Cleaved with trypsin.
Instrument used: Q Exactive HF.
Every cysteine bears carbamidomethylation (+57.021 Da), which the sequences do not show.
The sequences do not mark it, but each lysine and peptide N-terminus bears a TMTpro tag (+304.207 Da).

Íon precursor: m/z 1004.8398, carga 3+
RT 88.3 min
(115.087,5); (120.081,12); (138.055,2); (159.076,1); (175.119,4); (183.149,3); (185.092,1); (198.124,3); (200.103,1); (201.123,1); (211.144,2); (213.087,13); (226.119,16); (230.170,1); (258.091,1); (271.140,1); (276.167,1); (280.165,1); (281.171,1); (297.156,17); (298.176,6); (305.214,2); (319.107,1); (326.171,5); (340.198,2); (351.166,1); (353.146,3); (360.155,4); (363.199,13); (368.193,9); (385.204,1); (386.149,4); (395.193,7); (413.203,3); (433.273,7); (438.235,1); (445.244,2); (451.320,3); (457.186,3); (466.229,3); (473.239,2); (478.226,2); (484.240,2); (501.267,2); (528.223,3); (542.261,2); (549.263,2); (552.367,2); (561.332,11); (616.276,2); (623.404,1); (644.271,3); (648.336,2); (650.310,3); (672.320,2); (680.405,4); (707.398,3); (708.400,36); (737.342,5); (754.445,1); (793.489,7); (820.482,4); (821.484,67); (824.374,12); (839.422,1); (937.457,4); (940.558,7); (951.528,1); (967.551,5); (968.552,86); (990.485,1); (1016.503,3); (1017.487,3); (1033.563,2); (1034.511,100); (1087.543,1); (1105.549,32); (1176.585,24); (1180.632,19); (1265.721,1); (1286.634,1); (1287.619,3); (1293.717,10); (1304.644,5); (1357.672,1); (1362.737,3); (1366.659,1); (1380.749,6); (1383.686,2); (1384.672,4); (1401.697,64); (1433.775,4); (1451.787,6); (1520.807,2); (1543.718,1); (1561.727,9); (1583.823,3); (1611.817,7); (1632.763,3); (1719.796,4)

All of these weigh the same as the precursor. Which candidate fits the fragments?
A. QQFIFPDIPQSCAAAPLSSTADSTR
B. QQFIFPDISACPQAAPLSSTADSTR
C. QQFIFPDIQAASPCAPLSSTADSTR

Option B. b and y ions that find a matching peak: 20 for A, 27 for B and 19 for C.

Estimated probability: 99%
Peak labels:
| m/z | ion |
|---|---|
| 175.119 | y1 |
| 276.167 | y2 |
| 363.199 | y3 |
| 478.226 | y4 |
| 549.263 | y5 |
| 650.310 | y6 |
| 737.342 | y7 |
| 824.374 | y8 |
| 937.457 | y9 |
| 1034.511 | y10 |
| 1105.549 | y11 |
| 1176.585 | y12 |
| 1304.644 | y13 |
| 1401.697 | y14 |
| 1561.727 | y15 |
| 1632.763 | y16 |
| 1719.796 | y17 |
| 433.273 | b1 |
| 561.332 | b2 |
| 708.400 | b3 |
| 821.484 | b4 |
| 968.552 | b5 |
| 1180.632 | b7 |
| 1293.717 | b8 |
| 1380.749 | b9 |
| 1451.787 | b10 |
| 1611.817 | b11 |
| 1016.503 | y10-H2O |
| 1017.487 | y10-NH3 |
| 1087.543 | y11-H2O |
| 1286.634 | y13-H2O |
| 1287.619 | y13-NH3 |
| 1383.686 | y14-H2O |
| 1384.672 | y14-NH3 |
| 1543.718 | y15-H2O |
| 951.528 | b5-NH3 |
| 1362.737 | b9-H2O |
| 1433.775 | b10-H2O |
| 680.405 | a3 |
| 793.489 | a4 |
| 940.558 | a5 |
| 1265.721 | a8 |
| 1583.823 | a11 |
| 159.076 | SA internal |
| 183.149 | PL-CO internal |
| 185.092 | PD-CO internal |
| 198.124 | PQ-CO internal |
| 200.103 | QA internal |
| 201.123 | IS internal |
| 211.144 | PL internal |
| 213.087 | PD internal |
| 226.119 | PQ internal |
| 258.091 | CP internal |
| 271.140 | QAA internal |
| 280.165 | PLS-H2O internal |
| 297.156 | PQA internal |
| 298.176 | PLS internal |
| 319.107 | SAC internal |
| 326.171 | PDI internal |
| 360.155 | FPD internal |
| 368.193 | PQAA internal |
| 386.149 | CPQ internal |
| 413.203 | PDIS internal |
| 457.186 | ACPQ internal |
| 473.239 | IFPD internal |
| 484.240 | PDISA internal |
| 644.271 | PDISAC internal |
| 120.081 | imm(F) |
| 305.214 | cleaved tag |